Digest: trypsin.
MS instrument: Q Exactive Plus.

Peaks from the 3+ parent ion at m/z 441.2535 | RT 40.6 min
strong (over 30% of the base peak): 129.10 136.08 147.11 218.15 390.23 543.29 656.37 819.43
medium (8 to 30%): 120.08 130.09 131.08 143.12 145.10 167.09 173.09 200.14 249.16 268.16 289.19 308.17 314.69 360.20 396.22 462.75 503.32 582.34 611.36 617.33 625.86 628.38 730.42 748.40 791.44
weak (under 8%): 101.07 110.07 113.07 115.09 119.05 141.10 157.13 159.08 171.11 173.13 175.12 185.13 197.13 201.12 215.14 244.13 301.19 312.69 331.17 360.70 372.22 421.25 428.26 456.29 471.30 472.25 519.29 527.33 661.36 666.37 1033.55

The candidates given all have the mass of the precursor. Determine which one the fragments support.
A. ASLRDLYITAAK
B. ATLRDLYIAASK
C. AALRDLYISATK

It is A, ASLRDLYITAAK.

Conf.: near certain
Peak identities: 129.10 (y1-H2O), 130.09 (y1-NH3), 131.08 (a2), 136.08 (imm. Y), 145.10 (y3^2+), 147.11 (y1), 159.08 (b2), 173.09 (int. TA), 197.13 (int. IT-H2O), 200.14 (y2-H2O), 201.12 (y2-NH3), 215.14 (int. IT), 218.15 (y2), 244.13 (int. TAA), 289.19 (y3), 372.22 (y4-H2O), 390.23 (y4), 428.26 (b4), 472.25 (int. SLRD), 503.32 (y5), 543.29 (b5), 582.34 (y10^2+), 625.86 (y11^2+), 628.38 (a6), 656.37 (b6), 666.37 (y6), 791.44 (a7), 819.43 (b7)